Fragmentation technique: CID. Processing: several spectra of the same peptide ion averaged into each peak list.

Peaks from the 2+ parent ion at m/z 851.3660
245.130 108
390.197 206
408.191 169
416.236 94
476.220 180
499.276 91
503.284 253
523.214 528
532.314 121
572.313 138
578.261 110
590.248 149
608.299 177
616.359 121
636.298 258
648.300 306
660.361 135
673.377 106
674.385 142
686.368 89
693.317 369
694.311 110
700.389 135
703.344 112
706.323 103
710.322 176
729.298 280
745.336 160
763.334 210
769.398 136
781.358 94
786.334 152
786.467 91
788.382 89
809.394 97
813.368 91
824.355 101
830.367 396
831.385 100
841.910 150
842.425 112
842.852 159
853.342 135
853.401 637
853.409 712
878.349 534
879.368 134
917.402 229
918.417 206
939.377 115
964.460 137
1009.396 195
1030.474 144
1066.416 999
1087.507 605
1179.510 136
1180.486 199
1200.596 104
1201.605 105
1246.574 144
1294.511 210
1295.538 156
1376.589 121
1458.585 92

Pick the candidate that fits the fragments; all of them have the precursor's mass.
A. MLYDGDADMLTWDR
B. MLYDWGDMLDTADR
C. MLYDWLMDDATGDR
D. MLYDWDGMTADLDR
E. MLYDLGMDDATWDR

Candidate E, MLYDLGMDDATWDR. Matched b and y ions stand at 8 for A, 7 for B, 7 for C, 8 for D and 17 for E.

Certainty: 99%
Peak annotations: 1066.416 y9, 878.349 y7, 523.214 b4, 693.317 b6, 648.300 y5, 729.298 y12++, 636.298 b5, 1294.511 y11, 763.334 y6, 1009.396 y8, 476.220 y3, 608.299 a5, 408.191 b3, 745.336 y6-H2O, 842.852 parent-NH3++, 590.248 y10++, 1179.510 y10, 939.377 b8, 694.311 b6 M+1, 245.130 b2, 824.355 b7